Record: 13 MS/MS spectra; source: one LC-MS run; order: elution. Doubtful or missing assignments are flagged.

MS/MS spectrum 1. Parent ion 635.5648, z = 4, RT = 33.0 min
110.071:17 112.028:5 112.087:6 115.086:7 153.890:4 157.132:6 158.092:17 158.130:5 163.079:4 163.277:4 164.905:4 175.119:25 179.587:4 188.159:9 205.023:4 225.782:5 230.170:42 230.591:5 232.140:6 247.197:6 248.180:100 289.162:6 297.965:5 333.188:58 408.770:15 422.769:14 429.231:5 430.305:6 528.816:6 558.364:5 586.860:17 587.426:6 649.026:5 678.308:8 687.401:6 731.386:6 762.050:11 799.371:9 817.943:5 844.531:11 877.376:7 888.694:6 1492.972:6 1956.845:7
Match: no confident match

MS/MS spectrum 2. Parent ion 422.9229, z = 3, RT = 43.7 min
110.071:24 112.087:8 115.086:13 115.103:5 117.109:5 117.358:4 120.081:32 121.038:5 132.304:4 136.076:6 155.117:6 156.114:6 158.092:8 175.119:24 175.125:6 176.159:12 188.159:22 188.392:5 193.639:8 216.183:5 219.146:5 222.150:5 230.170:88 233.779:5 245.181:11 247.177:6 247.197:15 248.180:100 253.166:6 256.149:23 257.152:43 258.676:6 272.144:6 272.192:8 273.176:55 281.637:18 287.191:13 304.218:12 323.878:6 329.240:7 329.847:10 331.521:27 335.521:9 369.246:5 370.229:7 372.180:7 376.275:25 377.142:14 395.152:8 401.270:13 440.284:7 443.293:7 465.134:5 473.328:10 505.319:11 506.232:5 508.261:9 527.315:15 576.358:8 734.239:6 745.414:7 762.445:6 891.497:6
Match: [TMT6plex]-RASFAEK[TMT6plex]
Match confidence: low, 40%
Competing matches: n/a
Peak assignments:
110.071 24 n/a
112.087 8 R-17 immonium
115.086 13 n/a
115.103 5 n/a
117.109 5 n/a
117.358 4 n/a
120.081 32 F immonium
121.038 5 n/a
132.304 4 n/a
136.076 6 n/a
155.117 6 n/a
156.114 6 n/a
158.092 8 n/a
175.119 24 n/a
175.125 6 n/a
176.159 12 n/a
188.159 22 n/a
188.392 5 n/a
193.639 8 b1^2
216.183 5 n/a
219.146 5 n/a
222.150 5 n/a
230.170 88 tag ion
233.779 5 n/a
245.181 11 n/a
247.177 6 n/a
247.197 15 n/a
248.180 100 n/a
253.166 6 y2^2
256.149 23 n/a
257.152 43 n/a
258.676 6 n/a
272.144 6 n/a
272.192 8 n/a
273.176 55 n/a
281.637 18 n/a
287.191 13 n/a
304.218 12 n/a
323.878 6 n/a
329.240 7 n/a
329.847 10 n/a
331.521 27 n/a
335.521 9 n/a
369.246 5 n/a
370.229 7 n/a
372.180 7 n/a
376.275 25 y1
377.142 14 n/a
395.152 8 n/a
401.270 13 n/a
440.284 7 b2-17
443.293 7 n/a
465.134 5 n/a
473.328 10 n/a
505.319 11 y2
506.232 5 n/a
508.261 9 n/a
527.315 15 b3-17
576.358 8 y3
734.239 6 n/a
745.414 7 b5-17
762.445 6 b5
891.497 6 b6

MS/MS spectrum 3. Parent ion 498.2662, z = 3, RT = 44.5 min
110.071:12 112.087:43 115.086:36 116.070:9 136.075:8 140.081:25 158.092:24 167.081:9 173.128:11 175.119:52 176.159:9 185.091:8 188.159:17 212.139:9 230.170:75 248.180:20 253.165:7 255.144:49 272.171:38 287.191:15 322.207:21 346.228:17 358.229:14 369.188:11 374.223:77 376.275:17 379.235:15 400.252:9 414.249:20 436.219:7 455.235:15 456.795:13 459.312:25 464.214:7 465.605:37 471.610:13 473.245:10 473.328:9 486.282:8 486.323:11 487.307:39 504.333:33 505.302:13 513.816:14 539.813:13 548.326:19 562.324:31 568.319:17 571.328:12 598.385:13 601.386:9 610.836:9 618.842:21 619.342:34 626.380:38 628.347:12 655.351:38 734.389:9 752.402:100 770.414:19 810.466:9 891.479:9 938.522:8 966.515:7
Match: [TMT6plex]-GSIRPSIS[Phospho]NPR
Match confidence: very high, 99%
Competing matches: n/a
Elemental formula: C57[13C]4H107N19[15N]O21P; Explained intensity: 60%; Bonds covered: 7 of 10; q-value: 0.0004
Peak assignments:
110.071 12 n/a
112.087 43 R-17 immonium
115.086 36 n/a
116.070 9 n/a
136.075 8 n/a
140.081 25 n/a
158.092 24 y1-17
167.081 9 int(PS-18)
173.128 11 n/a
175.119 52 y1
176.159 9 n/a
185.091 8 int(PS)
188.159 17 n/a
212.139 9 n/a
230.170 75 tag ion
248.180 20 n/a
253.165 7 n/a
255.144 49 y2-17
272.171 38 y2
287.191 15 b1
322.207 21 b4^2
346.228 17 a2
358.229 14 n/a
369.188 11 y3-17
374.223 77 b2
376.275 17 n/a
379.235 15 n/a
400.252 9 n/a
414.249 20 b6^2
436.219 7 n/a
455.235 15 y4-98
456.795 13 n/a
459.312 25 a3
464.214 7 n/a
465.605 37 prec-98^3
471.610 13 n/a
473.245 10 n/a
473.328 9 n/a
486.282 8 n/a
486.323 11 n/a
487.307 39 b3
504.333 33 n/a
505.302 13 b8-98^2
513.816 14 n/a
539.813 13 n/a
548.326 19 n/a
562.324 31 b9-98^2
568.319 17 y5-98
571.328 12 n/a
598.385 13 n/a
601.386 9 n/a
610.836 9 n/a
618.842 21 n/a
619.342 34 n/a
626.380 38 b4-17
628.347 12 n/a
655.351 38 y6-98
734.389 9 n/a
752.402 100 y7-98
770.414 19 n/a
810.466 9 b6-17
891.479 9 n/a
938.522 8 n/a
966.515 7 n/a

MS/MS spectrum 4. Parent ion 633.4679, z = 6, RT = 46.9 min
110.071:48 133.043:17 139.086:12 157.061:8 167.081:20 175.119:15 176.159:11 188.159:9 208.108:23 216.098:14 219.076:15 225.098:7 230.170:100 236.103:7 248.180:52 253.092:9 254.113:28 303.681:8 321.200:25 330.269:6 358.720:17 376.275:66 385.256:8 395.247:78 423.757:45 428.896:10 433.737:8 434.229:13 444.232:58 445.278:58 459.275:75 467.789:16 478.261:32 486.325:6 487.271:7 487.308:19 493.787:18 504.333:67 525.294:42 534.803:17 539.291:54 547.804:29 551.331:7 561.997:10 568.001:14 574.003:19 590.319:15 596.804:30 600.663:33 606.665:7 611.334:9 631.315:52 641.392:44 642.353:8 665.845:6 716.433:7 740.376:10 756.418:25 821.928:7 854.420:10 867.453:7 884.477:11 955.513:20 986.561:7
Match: [TMT6plex]-K[TMT6plex]SDGAC[Carbamidomethyl]DS[Phospho]PSS[Phospho]DK[TMT6plex]ENSSQIAQDHQK[TMT6plex]
Match confidence: low, 40%
Competing matches: [TMT6plex]-K[TMT6plex]SDGAC[Carbamidomethyl]DS[Phospho]PS[Phospho]SDK[TMT6plex]ENSSQIAQDHQK[TMT6plex] (very low, 25%); [TMT6plex]-K[TMT6plex]SDGAC[Carbamidomethyl]DS[Phospho]PSSDK[TMT6plex]ENS[Phospho]SQIAQDHQK[TMT6plex] (very low, 20%); [TMT6plex]-K[TMT6plex]SDGAC[Carbamidomethyl]DS[Phospho]PSSDK[TMT6plex]ENSS[Phospho]QIAQDHQK[TMT6plex] (very low, 15%)
Peak assignments (first sequence):
110.071 48 H immonium
133.043 17 C(cam) immonium
139.086 12 n/a
157.061 8 n/a
167.081 20 n/a
175.119 15 n/a
176.159 11 n/a
188.159 9 n/a
208.108 23 n/a
216.098 14 int(SQ)
219.076 15 n/a
225.098 7 int(DH-28)
230.170 100 tag ion
236.103 7 n/a
248.180 52 n/a
253.092 9 int(DH)
254.113 28 n/a
303.681 8 n/a
321.200 25 y3^2
330.269 6 n/a
358.720 17 n/a
376.275 66 y1
385.256 8 n/a
395.247 78 b3^2
423.757 45 b4^2
428.896 10 n/a
433.737 8 y5-18^2
434.229 13 y5-17^2
444.232 58 n/a
445.278 58 n/a
459.275 75 b5^2
467.789 16 n/a
478.261 32 y6^2
486.325 6 y2-18
487.271 7 n/a
487.308 19 y2-17
493.787 18 n/a
504.333 67 y2
525.294 42 n/a
534.803 17 y7^2
539.291 54 b6^2
547.804 29 n/a
551.331 7 n/a
561.997 10 n/a
568.001 14 n/a
574.003 19 n/a
590.319 15 y8-17^2
596.804 30 b7^2
600.663 33 n/a
606.665 7 n/a
611.334 9 n/a
631.315 52 b8-98^2
641.392 44 y3
642.353 8 y9^2
665.845 6 n/a
716.433 7 n/a
740.376 10 n/a
756.418 25 y4
821.928 7 n/a
854.420 10 n/a
867.453 7 y5-17
884.477 11 y5
955.513 20 y6
986.561 7 n/a

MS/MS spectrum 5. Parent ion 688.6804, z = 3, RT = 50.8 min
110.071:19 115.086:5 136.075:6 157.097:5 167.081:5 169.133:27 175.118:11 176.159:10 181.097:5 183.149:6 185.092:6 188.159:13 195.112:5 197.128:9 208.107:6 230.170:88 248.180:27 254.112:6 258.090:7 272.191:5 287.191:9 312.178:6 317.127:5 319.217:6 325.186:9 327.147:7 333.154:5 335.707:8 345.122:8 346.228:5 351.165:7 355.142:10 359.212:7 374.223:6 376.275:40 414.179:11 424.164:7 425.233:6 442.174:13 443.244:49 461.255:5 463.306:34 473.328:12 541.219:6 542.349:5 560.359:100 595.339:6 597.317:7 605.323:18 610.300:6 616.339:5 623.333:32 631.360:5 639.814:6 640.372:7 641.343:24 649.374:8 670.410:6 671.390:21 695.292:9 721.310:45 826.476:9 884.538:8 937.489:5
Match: [TMT6plex]-GSS[Phospho]PTPPC[Carbamidomethyl]SPVQPSK[TMT6plex]
Match confidence: moderate, 80%
Competing matches: [TMT6plex]-GSSPT[Phospho]PPC[Carbamidomethyl]SPVQPSK[TMT6plex] (very low, 15%)
Peak assignments (first sequence):
110.071 19 n/a
115.086 5 n/a
136.075 6 n/a
157.097 5 int(SP-28)
167.081 5 int(SP-18)
169.133 27 int(PV-28)
175.118 11 n/a
176.159 10 n/a
181.097 5 n/a
183.149 6 n/a
185.092 6 int(SP)
188.159 13 n/a
195.112 5 int(PP)
197.128 9 int(PV)
208.107 6 n/a
230.170 88 tag ion
248.180 27 n/a
254.112 6 n/a
258.090 7 int(PC[Carbamidomethyl])
272.191 5 n/a
287.191 9 b1
312.178 6 n/a
317.127 5 n/a
319.217 6 n/a
325.186 9 int(PVQ)
327.147 7 n/a
333.154 5 n/a
335.707 8 y4-18^2
345.122 8 int(PC[Carbamidomethyl]S)
346.228 5 a2
351.165 7 n/a
355.142 10 int(PPC[Carbamidomethyl])
359.212 7 n/a
374.223 6 b2
376.275 40 y1
414.179 11 n/a
424.164 7 n/a
425.233 6 n/a
442.174 13 int(PPC[Carbamidomethyl]S)
443.244 49 b3-98
461.255 5 n/a
463.306 34 y2
473.328 12 n/a
541.219 6 b3
542.349 5 y3-18
560.359 100 y3
595.339 6 n/a
597.317 7 n/a
605.323 18 n/a
610.300 6 n/a
616.339 5 n/a
623.333 32 n/a
631.360 5 n/a
639.814 6 n/a
640.372 7 n/a
641.343 24 b5-98
649.374 8 n/a
670.410 6 y4-18
671.390 21 y4-17
695.292 9 n/a
721.310 45 b5-18
826.476 9 n/a
884.538 8 y6
937.489 5 n/a

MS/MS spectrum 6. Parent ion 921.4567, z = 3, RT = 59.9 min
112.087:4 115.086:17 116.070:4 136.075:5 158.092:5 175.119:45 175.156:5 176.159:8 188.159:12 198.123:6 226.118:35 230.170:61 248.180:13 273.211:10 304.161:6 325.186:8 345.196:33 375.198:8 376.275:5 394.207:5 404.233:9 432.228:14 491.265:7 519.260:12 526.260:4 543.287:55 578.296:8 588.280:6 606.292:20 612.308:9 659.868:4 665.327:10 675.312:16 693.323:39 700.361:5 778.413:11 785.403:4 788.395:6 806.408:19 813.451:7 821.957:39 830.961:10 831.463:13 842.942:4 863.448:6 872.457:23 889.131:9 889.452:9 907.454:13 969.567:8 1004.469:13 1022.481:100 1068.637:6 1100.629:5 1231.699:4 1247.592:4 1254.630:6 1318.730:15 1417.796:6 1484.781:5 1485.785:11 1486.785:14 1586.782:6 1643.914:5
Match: [TMT6plex]-DSSSSLTDPQVSYVK[TMT6plex]S[Phospho]PAAER
Match confidence: very high, 99%
Competing matches: n/a
Elemental formula: C109[13C]8H191N28[15N]2O44P; Explained intensity: 76%; Bonds covered: 13 of 20
Peak assignments:
112.087 4 R-17 immonium
115.086 17 n/a
116.070 4 n/a
136.075 5 Y immonium
158.092 5 y1-17
175.119 45 y1
175.156 5 n/a
176.159 8 n/a
188.159 12 n/a
198.123 6 int(PQ-28)
226.118 35 int(PQ)
230.170 61 tag ion
248.180 13 n/a
273.211 10 n/a
304.161 6 y2
325.186 8 int(PQV)
345.196 33 b1
375.198 8 y3
376.275 5 n/a
394.207 5 n/a
404.233 9 a2
432.228 14 b2
491.265 7 a3
519.260 12 b3
526.260 4 y5-17
543.287 55 y5
578.296 8 a4
588.280 6 b4-18
606.292 20 b4
612.308 9 y6-98
659.868 4 y10-98^2
665.327 10 a5
675.312 16 b5-18
693.323 39 b5
700.361 5 n/a
778.413 11 a6
785.403 4 n/a
788.395 6 b6-18
806.408 19 b6
813.451 7 n/a
821.957 39 y13-98^2
830.961 10 n/a
831.463 13 n/a
842.942 4 n/a
863.448 6 n/a
872.457 23 n/a
889.131 9 n/a
889.452 9 b7-18
907.454 13 b7
969.567 8 y7-98
1004.469 13 b8-18
1022.481 100 b8
1068.637 6 y8-98
1100.629 5 n/a
1231.699 4 y9-98
1247.592 4 b10
1254.630 6 n/a
1318.730 15 y10-98
1417.796 6 y11-98
1484.781 5 n/a
1485.785 11 n/a
1486.785 14 n/a
1586.782 6 n/a
1643.914 5 n/a

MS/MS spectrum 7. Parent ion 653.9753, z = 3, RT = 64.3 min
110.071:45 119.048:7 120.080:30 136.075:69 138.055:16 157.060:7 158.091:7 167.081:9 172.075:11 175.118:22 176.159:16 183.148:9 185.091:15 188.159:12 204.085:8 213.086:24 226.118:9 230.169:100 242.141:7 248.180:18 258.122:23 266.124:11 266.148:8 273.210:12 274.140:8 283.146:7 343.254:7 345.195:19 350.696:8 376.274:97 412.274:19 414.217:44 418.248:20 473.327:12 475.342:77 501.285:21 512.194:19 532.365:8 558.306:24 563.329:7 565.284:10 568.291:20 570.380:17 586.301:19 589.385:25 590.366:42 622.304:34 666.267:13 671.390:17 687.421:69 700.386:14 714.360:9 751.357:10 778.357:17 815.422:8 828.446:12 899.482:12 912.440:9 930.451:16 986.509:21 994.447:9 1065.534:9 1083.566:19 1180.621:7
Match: [TMT6plex]-STM[Oxidation]GS[Phospho]SFSYPDVK[TMT6plex]
Match confidence: very low, 35%
Competing matches: [TMT6plex]-STM[Oxidation]GSSFSY[Phospho]PDVK[TMT6plex] (very low, 30%); [TMT6plex]-STM[Oxidation]GSS[Phospho]FSYPDVK[TMT6plex] (very low, 25%); [TMT6plex]-STM[Oxidation]GSSFS[Phospho]YPDVK[TMT6plex] (very low, 10%)
Peak assignments (first sequence):
110.071 45 n/a
119.048 7 n/a
120.080 30 F immonium
136.075 69 Y immonium
138.055 16 n/a
157.060 7 n/a
158.091 7 n/a
167.081 9 n/a
172.075 11 n/a
175.118 22 n/a
176.159 16 n/a
183.148 9 n/a
185.091 15 n/a
188.159 12 n/a
204.085 8 n/a
213.086 24 n/a
226.118 9 n/a
230.169 100 tag ion
242.141 7 n/a
248.180 18 n/a
258.122 23 n/a
266.124 11 n/a
266.148 8 n/a
273.210 12 n/a
274.140 8 n/a
283.146 7 n/a
343.254 7 n/a
345.195 19 n/a
350.696 8 n/a
376.274 97 y1
412.274 19 n/a
414.217 44 n/a
418.248 20 b2
473.327 12 n/a
475.342 77 y2
501.285 21 b3-64
512.194 19 n/a
532.365 8 n/a
558.306 24 b4-64
563.329 7 n/a
565.284 10 b3
568.291 20 n/a
570.380 17 n/a
586.301 19 n/a
589.385 25 n/a
590.366 42 y3
622.304 34 b4
666.267 13 n/a
671.390 17 n/a
687.421 69 y4
700.386 14 n/a
714.360 9 n/a
751.357 10 n/a
778.357 17 b6-98
815.422 8 n/a
828.446 12 n/a
899.482 12 n/a
912.440 9 n/a
930.451 16 n/a
986.509 21 n/a
994.447 9 n/a
1065.534 9 n/a
1083.566 19 n/a
1180.621 7 n/a

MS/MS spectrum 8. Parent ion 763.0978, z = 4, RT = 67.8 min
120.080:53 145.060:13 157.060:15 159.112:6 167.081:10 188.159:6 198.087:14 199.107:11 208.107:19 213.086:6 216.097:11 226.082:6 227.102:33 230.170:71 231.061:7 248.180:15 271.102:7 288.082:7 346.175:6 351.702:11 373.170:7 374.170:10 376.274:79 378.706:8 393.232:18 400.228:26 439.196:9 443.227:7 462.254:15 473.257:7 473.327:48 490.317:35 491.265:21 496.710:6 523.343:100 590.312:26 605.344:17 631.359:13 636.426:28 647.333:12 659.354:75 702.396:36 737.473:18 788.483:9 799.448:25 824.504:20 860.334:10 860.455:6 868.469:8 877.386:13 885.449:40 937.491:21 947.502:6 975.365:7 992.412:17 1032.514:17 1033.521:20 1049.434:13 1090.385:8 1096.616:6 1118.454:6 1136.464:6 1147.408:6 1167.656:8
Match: [TMT6plex]-YS[Phospho]QGDDDGSSSSGGSSVAGSQSTLFK[TMT6plex]
Match confidence: very high, 99%
Competing matches: n/a
Elemental formula: C117[13C]8H196N31[15N]2O53P; Explained intensity: 46%; Bonds covered: 12 of 25; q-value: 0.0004
Peak assignments:
120.080 53 F immonium
145.060 13 n/a
157.060 15 n/a
159.112 6 n/a
167.081 10 n/a
188.159 6 n/a
198.087 14 int(AGS-18)
199.107 11 n/a
208.107 19 n/a
213.086 6 n/a
216.097 11 int(AGS)
226.082 6 n/a
227.102 33 n/a
230.170 71 tag ion
231.061 7 n/a
248.180 15 n/a
271.102 7 n/a
288.082 7 int(GDD)
346.175 6 n/a
351.702 11 n/a
373.170 7 n/a
374.170 10 n/a
376.274 79 y1
378.706 8 n/a
393.232 18 b1
400.228 26 n/a
439.196 9 n/a
443.227 7 n/a
462.254 15 b2-98
473.257 7 n/a
473.327 48 n/a
490.317 35 n/a
491.265 21 n/a
496.710 6 n/a
523.343 100 y2
590.312 26 b3-98
605.344 17 n/a
631.359 13 n/a
636.426 28 y3
647.333 12 b4-98
659.354 75 n/a
702.396 36 n/a
737.473 18 y4
788.483 9 n/a
799.448 25 n/a
824.504 20 y5
860.334 10 b5
860.455 6 n/a
868.469 8 n/a
877.386 13 b6-98
885.449 40 n/a
937.491 21 n/a
947.502 6 n/a
975.365 7 b6
992.412 17 b7-98
1032.514 17 n/a
1033.521 20 n/a
1049.434 13 b8-98
1090.385 8 b7
1096.616 6 y8
1118.454 6 n/a
1136.464 6 b9-98
1147.408 6 b8
1167.656 8 y9

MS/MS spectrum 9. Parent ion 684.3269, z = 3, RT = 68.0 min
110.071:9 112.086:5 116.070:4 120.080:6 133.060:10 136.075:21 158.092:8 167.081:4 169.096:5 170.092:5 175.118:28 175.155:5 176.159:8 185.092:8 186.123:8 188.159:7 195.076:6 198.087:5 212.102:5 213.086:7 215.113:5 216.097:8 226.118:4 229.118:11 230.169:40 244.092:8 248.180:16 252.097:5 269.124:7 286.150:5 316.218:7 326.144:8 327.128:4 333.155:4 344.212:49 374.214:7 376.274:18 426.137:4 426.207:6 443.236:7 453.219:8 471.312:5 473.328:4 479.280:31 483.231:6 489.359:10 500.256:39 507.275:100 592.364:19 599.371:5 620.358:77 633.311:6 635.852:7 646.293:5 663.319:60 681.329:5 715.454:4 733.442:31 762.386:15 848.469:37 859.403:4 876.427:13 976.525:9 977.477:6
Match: [TMT6plex]-NYILDQTNVYGS[Phospho]AQR
Match confidence: high, 90%
Competing matches: n/a
Elemental formula: C83[13C]4H137N23[15N]O31P; Explained intensity: 72%; Bonds covered: 8 of 14
Peak assignments:
110.071 9 n/a
112.086 5 R-17 immonium
116.070 4 n/a
120.080 6 n/a
133.060 10 n/a
136.075 21 Y immonium
158.092 8 y1-17
167.081 4 n/a
169.096 5 n/a
170.092 5 n/a
175.118 28 y1
175.155 5 n/a
176.159 8 n/a
185.092 8 n/a
186.123 8 n/a
188.159 7 n/a
195.076 6 n/a
198.087 5 int(TN-18)
212.102 5 n/a
213.086 7 n/a
215.113 5 n/a
216.097 8 int(TN)
226.118 4 n/a
229.118 11 int(LD)
230.169 40 tag ion
244.092 8 int(DQ)
248.180 16 n/a
252.097 5 n/a
269.124 7 n/a
286.150 5 y2-17
316.218 7 a1
326.144 8 n/a
327.128 4 n/a
333.155 4 n/a
344.212 49 b1
374.214 7 y3
376.274 18 n/a
426.137 4 n/a
426.207 6 n/a
443.236 7 y4-98
453.219 8 n/a
471.312 5 n/a
473.328 4 n/a
479.280 31 a2
483.231 6 n/a
489.359 10 n/a
500.256 39 y5-98
507.275 100 b2
592.364 19 a3
599.371 5 n/a
620.358 77 b3
633.311 6 n/a
635.852 7 n/a
646.293 5 n/a
663.319 60 y6-98
681.329 5 n/a
715.454 4 n/a
733.442 31 b4
762.386 15 y7-98
848.469 37 b5
859.403 4 n/a
876.427 13 y8-98
976.525 9 b6
977.477 6 y9-98

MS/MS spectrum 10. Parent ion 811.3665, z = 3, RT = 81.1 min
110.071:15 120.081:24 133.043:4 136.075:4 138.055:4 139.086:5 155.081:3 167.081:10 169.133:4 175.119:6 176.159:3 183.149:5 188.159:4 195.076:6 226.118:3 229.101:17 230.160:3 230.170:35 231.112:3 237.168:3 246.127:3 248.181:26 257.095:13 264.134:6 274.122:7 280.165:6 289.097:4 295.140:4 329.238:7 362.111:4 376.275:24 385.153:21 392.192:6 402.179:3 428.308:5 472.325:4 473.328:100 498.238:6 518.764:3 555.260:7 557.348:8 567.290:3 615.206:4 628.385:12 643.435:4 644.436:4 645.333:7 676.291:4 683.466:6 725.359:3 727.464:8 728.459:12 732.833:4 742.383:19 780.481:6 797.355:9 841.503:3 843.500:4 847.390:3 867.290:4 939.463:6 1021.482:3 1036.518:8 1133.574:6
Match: no reliable match

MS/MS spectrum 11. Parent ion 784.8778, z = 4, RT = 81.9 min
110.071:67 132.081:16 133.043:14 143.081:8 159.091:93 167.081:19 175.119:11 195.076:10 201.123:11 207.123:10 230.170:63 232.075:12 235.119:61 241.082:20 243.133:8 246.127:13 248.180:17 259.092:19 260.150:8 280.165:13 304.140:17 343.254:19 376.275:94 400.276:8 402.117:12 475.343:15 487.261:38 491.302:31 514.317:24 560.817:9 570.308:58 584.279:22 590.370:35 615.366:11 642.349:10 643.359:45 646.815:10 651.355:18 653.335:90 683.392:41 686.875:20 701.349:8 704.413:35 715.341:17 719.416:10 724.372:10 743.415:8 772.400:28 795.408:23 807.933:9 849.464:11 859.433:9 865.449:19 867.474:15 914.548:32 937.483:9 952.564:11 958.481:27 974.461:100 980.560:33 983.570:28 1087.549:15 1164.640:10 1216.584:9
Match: [TMT6plex]-AGPDLPSLPSHALEDEGWAAAAPS[Phospho]PGSAR
Match confidence: very high, 99%
Competing matches: n/a
Elemental formula: C131[13C]4H208N36[15N]O47P; Explained intensity: 43%; Bonds covered: 13 of 28; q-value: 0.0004
Peak assignments:
110.071 67 H immonium
132.081 16 n/a
133.043 14 n/a
143.081 8 n/a
159.091 93 W immonium
167.081 19 n/a
175.119 11 y1
195.076 10 n/a
201.123 11 n/a
207.123 10 n/a
230.170 63 tag ion
232.075 12 n/a
235.119 61 n/a
241.082 20 n/a
243.133 8 n/a
246.127 13 n/a
248.180 17 n/a
259.092 19 n/a
260.150 8 n/a
280.165 13 n/a
304.140 17 n/a
343.254 19 n/a
376.275 94 n/a
400.276 8 n/a
402.117 12 n/a
475.343 15 n/a
487.261 38 y5
491.302 31 n/a
514.317 24 n/a
560.817 9 n/a
570.308 58 b4
584.279 22 n/a
590.370 35 n/a
615.366 11 n/a
642.349 10 b11-18^2
643.359 45 n/a
646.815 10 n/a
651.355 18 b11^2
653.335 90 y7-98
683.392 41 b5
686.875 20 b12^2
701.349 8 n/a
704.413 35 n/a
715.341 17 n/a
719.416 10 n/a
724.372 10 y8-98
743.415 8 b13^2
772.400 28 n/a
795.408 23 y9-98
807.933 9 b14^2
849.464 11 b7-18
859.433 9 n/a
865.449 19 b15^2
867.474 15 b7
914.548 32 n/a
937.483 9 y11-98
952.564 11 a8
958.481 27 b17^2
974.461 100 n/a
980.560 33 b8
983.570 28 n/a
1087.549 15 n/a
1164.640 10 b10
1216.584 9 n/a

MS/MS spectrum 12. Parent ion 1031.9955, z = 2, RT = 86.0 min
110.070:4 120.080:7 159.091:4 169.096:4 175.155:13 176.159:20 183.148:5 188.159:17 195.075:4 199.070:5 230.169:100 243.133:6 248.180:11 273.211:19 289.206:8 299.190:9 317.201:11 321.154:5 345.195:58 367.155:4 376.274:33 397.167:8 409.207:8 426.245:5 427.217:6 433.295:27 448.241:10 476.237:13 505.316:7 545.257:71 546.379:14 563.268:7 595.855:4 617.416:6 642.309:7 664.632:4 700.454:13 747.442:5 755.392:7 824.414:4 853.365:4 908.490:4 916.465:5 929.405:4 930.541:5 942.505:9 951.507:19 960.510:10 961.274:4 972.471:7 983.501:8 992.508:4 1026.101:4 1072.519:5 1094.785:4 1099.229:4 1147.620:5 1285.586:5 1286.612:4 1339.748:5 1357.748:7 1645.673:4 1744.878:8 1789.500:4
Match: [TMT6plex]-DMS[Phospho]PLSETEM[Oxidation]ALGK[TMT6plex]
Match confidence: high, 95%
Competing matches: n/a
Elemental formula: C78[13C]8H146N17[15N]2O32PS2; Explained intensity: 55%; Bonds covered: 7 of 13
Peak assignments:
110.070 4 n/a
120.080 7 n/a
159.091 4 n/a
169.096 4 n/a
175.155 13 n/a
176.159 20 n/a
183.148 5 n/a
188.159 17 n/a
195.075 4 n/a
199.070 5 n/a
230.169 100 tag ion
243.133 6 n/a
248.180 11 n/a
273.211 19 n/a
289.206 8 n/a
299.190 9 n/a
317.201 11 a1
321.154 5 n/a
345.195 58 b1
367.155 4 n/a
376.274 33 y1
397.167 8 n/a
409.207 8 n/a
426.245 5 n/a
427.217 6 int(PLSE)
433.295 27 y2
448.241 10 a2
476.237 13 b2
505.316 7 n/a
545.257 71 b3-98
546.379 14 y3
563.268 7 n/a
595.855 4 n/a
617.416 6 y4
642.309 7 b4-98
664.632 4 n/a
700.454 13 y5-64
747.442 5 n/a
755.392 7 b5-98
824.414 4 n/a
853.365 4 b5
908.490 4 n/a
916.465 5 n/a
929.405 4 n/a
930.541 5 y7-64
942.505 9 n/a
951.507 19 n/a
960.510 10 n/a
961.274 4 n/a
972.471 7 n/a
983.501 8 n/a
992.508 4 n/a
1026.101 4 n/a
1072.519 5 b8-98
1094.785 4 n/a
1099.229 4 n/a
1147.620 5 n/a
1285.586 5 n/a
1286.612 4 n/a
1339.748 5 n/a
1357.748 7 n/a
1645.673 4 n/a
1744.878 8 n/a
1789.500 4 n/a

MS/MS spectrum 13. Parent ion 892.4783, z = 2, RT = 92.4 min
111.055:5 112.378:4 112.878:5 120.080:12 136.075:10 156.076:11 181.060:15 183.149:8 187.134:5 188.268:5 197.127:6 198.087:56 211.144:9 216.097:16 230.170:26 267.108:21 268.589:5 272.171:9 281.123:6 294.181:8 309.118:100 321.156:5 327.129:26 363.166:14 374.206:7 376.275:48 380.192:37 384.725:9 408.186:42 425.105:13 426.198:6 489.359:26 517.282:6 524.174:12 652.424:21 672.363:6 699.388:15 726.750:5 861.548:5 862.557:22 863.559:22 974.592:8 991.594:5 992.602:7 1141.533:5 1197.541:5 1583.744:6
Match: [Acetyl]-SS[Phospho]QVVGIEPLYIK[TMT6plex]
Match confidence: low, 60%
Competing matches: [Acetyl]-S[Phospho]SQVVGIEPLYIK[TMT6plex] (low, 40%)
Peak assignments (first sequence):
111.055 5 n/a
112.378 4 n/a
112.878 5 n/a
120.080 12 n/a
136.075 10 Y immonium
156.076 11 n/a
181.060 15 n/a
183.149 8 n/a
187.134 5 n/a
188.268 5 n/a
197.127 6 n/a
198.087 56 n/a
211.144 9 n/a
216.097 16 n/a
230.170 26 tag ion
267.108 21 n/a
268.589 5 n/a
272.171 9 n/a
281.123 6 n/a
294.181 8 n/a
309.118 100 n/a
321.156 5 n/a
327.129 26 b3-98
363.166 14 n/a
374.206 7 int(PLY)
376.275 48 y1
380.192 37 n/a
384.725 9 n/a
408.186 42 n/a
425.105 13 b3
426.198 6 b4-98
489.359 26 y2
517.282 6 n/a
524.174 12 b4
652.424 21 y3
672.363 6 n/a
699.388 15 n/a
726.750 5 n/a
861.548 5 n/a
862.557 22 y5
863.559 22 y5 isotope
974.592 8 n/a
991.594 5 y6
992.602 7 n/a
1141.533 5 n/a
1197.541 5 n/a
1583.744 6 n/a

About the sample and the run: Taxon: Homo sapiens. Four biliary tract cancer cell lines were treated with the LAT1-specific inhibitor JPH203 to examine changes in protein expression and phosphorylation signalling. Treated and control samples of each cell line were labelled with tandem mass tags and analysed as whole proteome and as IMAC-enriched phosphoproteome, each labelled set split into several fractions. Cells treated with JPH203 for 1 day; proteins digested, TMT-labelled, phosphopeptides enriched by immobilized metal affinity chromatography (IMAC) or whole proteome analysed; fractionated; LC-MS/MS on Q Exactive with MS2-based TMT quantitation. The sample: strain: KKU-213; material: biliary tract cancer cells; extract: IMAC phosphopeptide enrichment. Digestion protease: trypsin. The experiment used Q Exactive as its mass spectrometer.